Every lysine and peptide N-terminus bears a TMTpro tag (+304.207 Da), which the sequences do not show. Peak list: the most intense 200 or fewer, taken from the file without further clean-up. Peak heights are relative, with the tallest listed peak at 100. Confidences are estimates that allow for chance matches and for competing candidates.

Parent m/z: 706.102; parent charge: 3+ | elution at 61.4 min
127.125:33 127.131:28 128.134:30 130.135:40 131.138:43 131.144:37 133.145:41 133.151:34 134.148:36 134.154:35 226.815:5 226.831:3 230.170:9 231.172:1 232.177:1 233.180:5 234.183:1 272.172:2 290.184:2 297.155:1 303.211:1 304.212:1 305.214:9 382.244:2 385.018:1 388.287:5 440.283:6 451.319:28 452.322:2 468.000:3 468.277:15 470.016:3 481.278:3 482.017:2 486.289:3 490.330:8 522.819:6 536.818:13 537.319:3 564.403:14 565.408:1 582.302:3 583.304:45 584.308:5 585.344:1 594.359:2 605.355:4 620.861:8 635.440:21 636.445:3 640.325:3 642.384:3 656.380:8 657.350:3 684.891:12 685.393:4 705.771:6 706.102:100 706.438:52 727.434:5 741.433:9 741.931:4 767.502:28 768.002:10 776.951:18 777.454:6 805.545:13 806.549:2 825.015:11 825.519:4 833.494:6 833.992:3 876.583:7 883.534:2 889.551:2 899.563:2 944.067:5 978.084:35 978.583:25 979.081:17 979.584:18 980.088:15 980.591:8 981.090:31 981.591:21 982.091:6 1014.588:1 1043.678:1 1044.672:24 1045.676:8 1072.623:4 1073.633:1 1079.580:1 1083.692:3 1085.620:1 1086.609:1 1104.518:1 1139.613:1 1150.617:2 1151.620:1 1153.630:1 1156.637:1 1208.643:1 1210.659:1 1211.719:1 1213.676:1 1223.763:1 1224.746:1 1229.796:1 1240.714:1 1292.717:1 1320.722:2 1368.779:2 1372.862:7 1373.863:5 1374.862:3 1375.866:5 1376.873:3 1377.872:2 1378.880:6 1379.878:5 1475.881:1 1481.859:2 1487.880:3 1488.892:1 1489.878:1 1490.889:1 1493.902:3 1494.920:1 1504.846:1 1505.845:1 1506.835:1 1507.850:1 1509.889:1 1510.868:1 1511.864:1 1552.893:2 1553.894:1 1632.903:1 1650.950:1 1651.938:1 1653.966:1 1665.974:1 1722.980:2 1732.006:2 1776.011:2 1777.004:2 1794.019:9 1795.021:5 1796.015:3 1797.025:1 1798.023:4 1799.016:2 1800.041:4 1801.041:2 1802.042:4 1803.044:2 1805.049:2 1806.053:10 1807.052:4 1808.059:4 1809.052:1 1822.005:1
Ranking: {"YN[Deamidated]GKPAAGIAIK": "99%"}
Modified residues: deamidation on N2
Chemical formula: C79[13C]21H165N17[15N]6O25
Theoretical neutral mass: 2115.2874 Da
Explained intensity: 68%
Neutral mass: 2115.284 Da
Residues whose order the peaks leave open: none
Explained peaks:
706.102  precursor^3+
706.438  precursor^3+ iso1
583.304  b2
131.138  tag reporter
133.145  tag reporter
130.135  tag reporter
131.144  tag reporter
134.148  tag reporter
134.154  tag reporter
133.151  tag reporter
127.125  tag reporter
128.134  tag reporter
127.131  tag reporter
767.502  y10^2+
451.319  y1
1044.672  y8
635.440  y3
776.951  b10^2+
468.277  b1
564.403  y2
536.818  b4^2+
805.545  y5
684.891  b8^2+
825.015  y11^2+
768.002  y10^2+ iso1
741.433  b9^2+
305.214  whole tag
656.380  b7^2+
1045.676  y8 iso1
620.861  b6^2+
490.330  internal-GK
876.583  y6
833.494  b11^2+
777.454  b10^2+ iso1
440.283  a1
584.308  b2 iso1
1072.623  b4
825.519  y11^2+ iso1
685.393  b8^2+ iso1
741.931  b9^2+ iso1
605.355  internal-N[Deamidated]GK
640.325  b3
537.319  b4^2+ iso1
636.445  y3 iso1
481.278  internal-PAAGIA
833.992  b11^2+ iso1
452.322  y1 iso1
806.549  y5 iso1
1368.779  b8
1552.893  b10
1481.859  b9
565.408  y2 iso1
585.344  b5^2+
297.155  internal-PAAG
1240.714  b6
1553.894  b10 iso1
1073.633  b4 iso1
1665.974  b11

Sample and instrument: enzyme=trypsin. The experiment used Orbitrap Fusion Lumos as its mass spectrometer.